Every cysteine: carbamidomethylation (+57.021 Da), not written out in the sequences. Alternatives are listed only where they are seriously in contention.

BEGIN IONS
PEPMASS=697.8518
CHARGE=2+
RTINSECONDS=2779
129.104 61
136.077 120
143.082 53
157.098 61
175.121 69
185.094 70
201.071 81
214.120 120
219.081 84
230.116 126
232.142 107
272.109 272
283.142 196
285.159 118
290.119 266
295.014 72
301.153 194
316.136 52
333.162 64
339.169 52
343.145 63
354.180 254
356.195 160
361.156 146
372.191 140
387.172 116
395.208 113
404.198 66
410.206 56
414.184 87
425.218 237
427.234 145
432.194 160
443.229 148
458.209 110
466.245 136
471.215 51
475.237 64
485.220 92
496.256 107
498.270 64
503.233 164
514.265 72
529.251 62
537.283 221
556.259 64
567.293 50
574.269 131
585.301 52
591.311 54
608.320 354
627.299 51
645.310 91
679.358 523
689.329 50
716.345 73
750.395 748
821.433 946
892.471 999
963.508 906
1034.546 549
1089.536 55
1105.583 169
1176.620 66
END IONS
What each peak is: 175.121 [y1], 232.142 [y2], 395.208 [y3], 466.245 [y4], 537.283 [y5], 608.320 [y6], 679.358 [y7], 750.395 [y8], 821.433 [y9], 892.471 [y10], 963.508 [y11], 1034.546 [y12], 1105.583 [y13], 1176.620 [y14], 219.081 [b2], 290.119 [b3], 361.156 [b4], 432.194 [b5], 503.233 [b6], 574.269 [b7], 645.310 [b8], 716.345 [b9], 201.071 [b2-H2O], 272.109 [b3-H2O], 343.145 [b4-H2O], 414.184 [b5-H2O], 485.220 [b6-H2O], 556.259 [b7-H2O], 627.299 [b8-H2O], 333.162 [a4], 404.198 [a5], 475.237 [a6], 143.082 [AA internal], 214.120 [AAA internal], 230.116 [SAA internal], 285.159 [AAAA internal], 301.153 [SAAA internal], 136.077 [imm(Y)]
Candidates, best first:
- MSAAAAAAAAAAAYGR (99%)
Modifications: none
Formula: C58H95N19O19S
Monoisotopic mass: 1393.6772 Da
Precursor mass error: +8.5 ppm
Intensity explained: 77%
Bonds covered: 14 of 15
Taxon: Homo sapiens
Observed mass: 1393.689 Da
Order not fixed by the main ion series: M1-S2

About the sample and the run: The sample was sourced from Homo sapiens. Peptide fragmentation: HCD.